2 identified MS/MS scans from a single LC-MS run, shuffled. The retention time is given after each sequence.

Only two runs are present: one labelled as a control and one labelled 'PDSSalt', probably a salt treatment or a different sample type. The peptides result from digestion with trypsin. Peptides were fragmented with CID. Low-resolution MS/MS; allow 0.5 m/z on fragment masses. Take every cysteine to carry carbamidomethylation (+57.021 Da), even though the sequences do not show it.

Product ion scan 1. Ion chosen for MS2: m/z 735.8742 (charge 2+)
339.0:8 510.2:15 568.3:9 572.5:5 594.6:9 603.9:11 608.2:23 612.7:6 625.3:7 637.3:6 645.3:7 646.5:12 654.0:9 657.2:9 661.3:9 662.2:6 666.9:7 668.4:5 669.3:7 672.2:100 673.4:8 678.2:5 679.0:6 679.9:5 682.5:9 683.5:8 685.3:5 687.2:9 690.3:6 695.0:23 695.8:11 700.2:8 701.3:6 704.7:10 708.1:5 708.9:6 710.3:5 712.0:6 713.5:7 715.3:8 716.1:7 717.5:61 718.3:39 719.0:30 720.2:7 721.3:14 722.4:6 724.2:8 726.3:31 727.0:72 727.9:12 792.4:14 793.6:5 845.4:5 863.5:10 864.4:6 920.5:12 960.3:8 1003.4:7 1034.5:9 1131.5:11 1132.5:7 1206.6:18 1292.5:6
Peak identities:
* 721.3 = y7
* 792.4 = y8
* 863.5 = y9
* 920.5 = y10
* 1034.5 = y11
* 1206.6 = y13
* 603.9 = y13++
* 685.3 = y14++
* 661.3 = b7-H2O
* 608.2 = b6 or y6
* 727.0 = parent-H2O++
* 722.4 = y7 isotope
* 793.6 = y8 isotope
* 864.4 = y9 isotope
Candidate: TYTANGAAITATSTK (prob. 99%)
Elution time: 31.3 minutes

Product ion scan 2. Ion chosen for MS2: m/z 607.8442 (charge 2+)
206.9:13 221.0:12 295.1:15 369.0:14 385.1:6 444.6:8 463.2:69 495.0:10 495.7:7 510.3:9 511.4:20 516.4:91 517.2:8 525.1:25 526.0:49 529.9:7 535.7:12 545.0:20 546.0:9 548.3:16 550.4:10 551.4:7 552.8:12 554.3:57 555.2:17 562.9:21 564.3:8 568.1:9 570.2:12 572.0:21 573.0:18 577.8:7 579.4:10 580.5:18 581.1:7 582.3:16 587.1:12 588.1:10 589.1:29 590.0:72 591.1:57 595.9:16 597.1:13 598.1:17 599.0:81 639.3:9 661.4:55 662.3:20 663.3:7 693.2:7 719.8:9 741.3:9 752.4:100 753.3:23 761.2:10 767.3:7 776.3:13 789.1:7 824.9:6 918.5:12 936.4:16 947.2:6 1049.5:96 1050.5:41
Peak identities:
* 463.2 = y4
* 564.3 = y5
* 661.4 = y6
* 554.3 = b5
* 752.4 = b7
* 936.4 = b9
* 1049.5 = b10
* 918.5 = b9-H2O
* 599.0 = parent-H2O++
* 555.2 = b5 isotope
* 662.3 = y6 isotope
* 753.3 = b7 isotope
* 1050.5 = b10 isotope
Candidate: VPFPLPTPSIF (prob. 99%)
Elution time: 93.3 minutes